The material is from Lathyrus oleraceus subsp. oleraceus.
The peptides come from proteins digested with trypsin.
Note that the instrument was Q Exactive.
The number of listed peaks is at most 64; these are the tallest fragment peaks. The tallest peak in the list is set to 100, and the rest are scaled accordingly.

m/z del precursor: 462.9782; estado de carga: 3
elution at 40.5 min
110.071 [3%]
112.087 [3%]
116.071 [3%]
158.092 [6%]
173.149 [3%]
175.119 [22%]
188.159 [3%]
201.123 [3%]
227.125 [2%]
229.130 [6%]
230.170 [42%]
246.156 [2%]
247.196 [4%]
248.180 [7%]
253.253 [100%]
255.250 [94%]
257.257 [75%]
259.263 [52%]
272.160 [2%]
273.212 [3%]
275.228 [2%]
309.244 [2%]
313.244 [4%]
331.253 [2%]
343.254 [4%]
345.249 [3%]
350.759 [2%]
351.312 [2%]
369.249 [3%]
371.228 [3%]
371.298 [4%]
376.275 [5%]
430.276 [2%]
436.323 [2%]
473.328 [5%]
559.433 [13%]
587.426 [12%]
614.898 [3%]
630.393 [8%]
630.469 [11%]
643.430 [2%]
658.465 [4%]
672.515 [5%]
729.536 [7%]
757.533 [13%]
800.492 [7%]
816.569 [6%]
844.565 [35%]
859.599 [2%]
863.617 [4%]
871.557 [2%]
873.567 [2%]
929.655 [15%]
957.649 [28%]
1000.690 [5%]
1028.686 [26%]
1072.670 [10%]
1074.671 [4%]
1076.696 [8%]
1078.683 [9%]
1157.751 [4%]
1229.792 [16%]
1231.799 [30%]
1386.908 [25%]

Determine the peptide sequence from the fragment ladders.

The precursor sits at m/z 462.9782 with charge 3+, so the neutral mass is 1385.913 Da.

Take water plus a proton (19.018) as the start and read the y series from the C-terminus:
y1 175.119: +156.101 = R
y2 246.156: +71.037 = A
y4 430.276: +184.120 = possibly A + L/I (order not shown)
y6 630.393: +200.117 = possibly L/I + S, or T + V (order not shown)
y8 800.492: +170.099 = possibly A + V, or G + L/I (order not shown)
Gap from the last y ion to MH+: 586.43 = K(+229.16) with the terminal +229.16

b-ion series, N-terminus onward, starting at 1.007 (a proton):
b1 587.426: +586.419 = K(+229.16) with the terminal +229.16
b2 658.465: +71.039 = A
b3 757.533: +99.068 = V
b4 844.565: +87.032 = S
b5 957.649: +113.084 = L/I
b6 1028.686: +71.037 = A
Beyond the last b ion, up to the whole peptide (MH+, less water): 340.22 = a gap of unknown composition

Joining the ladders at b 1028.686 and y 246.156: 113.09 = L/I

Peptide: [TMT6plex]-K[TMT6plex]AVSLAIAR | calculated mass: 1385.912 Da. The masses do not tell L from I, so that choice is not read from the ladders.

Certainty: secure, 99%
Labelled peaks: 112.09 = imm. R-NH3; 158.09 = y1-NH3; 175.12 = y1; 229.13 = y2-NH3; 230.17 = whole tag; 246.16 = y2; 272.16 = internal-SLA; 369.25 = internal-LAIA; 371.23 = internal-AVSL; 430.28 = y4; 559.43 = a1; 587.43 = b1; 630.39 = y6; 630.47 = a2; 658.47 = b2; 729.54 = a3; 757.53 = b3; 800.49 = y8; 816.57 = a4; 844.57 = b4; 929.66 = a5; 957.65 = b5; 1000.69 = a6; 1028.69 = b6